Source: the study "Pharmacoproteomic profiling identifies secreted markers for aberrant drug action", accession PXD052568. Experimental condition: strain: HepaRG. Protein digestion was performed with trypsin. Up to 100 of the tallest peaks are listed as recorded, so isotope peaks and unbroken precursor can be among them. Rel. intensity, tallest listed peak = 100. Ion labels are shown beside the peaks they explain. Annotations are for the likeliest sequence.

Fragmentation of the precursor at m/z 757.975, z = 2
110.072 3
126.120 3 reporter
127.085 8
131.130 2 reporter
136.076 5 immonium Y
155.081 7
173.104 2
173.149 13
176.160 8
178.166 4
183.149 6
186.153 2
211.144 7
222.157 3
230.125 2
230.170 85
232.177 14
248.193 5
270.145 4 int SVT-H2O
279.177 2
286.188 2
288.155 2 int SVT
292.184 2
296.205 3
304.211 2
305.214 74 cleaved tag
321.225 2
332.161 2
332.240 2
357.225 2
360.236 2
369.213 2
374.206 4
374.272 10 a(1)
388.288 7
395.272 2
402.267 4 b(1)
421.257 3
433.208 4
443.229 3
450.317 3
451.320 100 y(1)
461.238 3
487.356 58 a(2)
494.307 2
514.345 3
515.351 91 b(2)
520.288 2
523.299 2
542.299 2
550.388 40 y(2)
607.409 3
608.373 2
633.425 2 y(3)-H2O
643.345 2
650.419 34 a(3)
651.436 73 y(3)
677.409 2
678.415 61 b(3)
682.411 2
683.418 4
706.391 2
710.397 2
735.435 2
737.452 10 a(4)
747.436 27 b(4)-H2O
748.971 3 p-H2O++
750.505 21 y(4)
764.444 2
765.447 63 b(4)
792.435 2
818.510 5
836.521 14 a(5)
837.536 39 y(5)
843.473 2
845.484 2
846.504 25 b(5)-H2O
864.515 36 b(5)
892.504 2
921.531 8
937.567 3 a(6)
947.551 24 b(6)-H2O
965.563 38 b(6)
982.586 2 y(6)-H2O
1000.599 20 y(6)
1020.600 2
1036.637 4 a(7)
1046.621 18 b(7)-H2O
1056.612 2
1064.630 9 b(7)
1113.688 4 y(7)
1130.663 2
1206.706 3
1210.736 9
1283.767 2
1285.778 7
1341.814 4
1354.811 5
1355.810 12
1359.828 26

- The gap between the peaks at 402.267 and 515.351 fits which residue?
  Taking the difference yields 113.084, in agreement with leucine or isoleucine (L/I), residue mass 113.084.

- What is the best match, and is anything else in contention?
  [TMTpro]-PLYSVTVK[TMTpro] (99%)

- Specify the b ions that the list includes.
  b1, b2, b3, b4, b5, b6 and b7.

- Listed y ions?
  y1, y2, y3, y4, y5, y6 and y7.

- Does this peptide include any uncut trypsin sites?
  No site was missed.

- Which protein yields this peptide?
  Ubiquitin carboxyl-terminal hydrolase 14 (USP14, P54578), residues 2 to 9.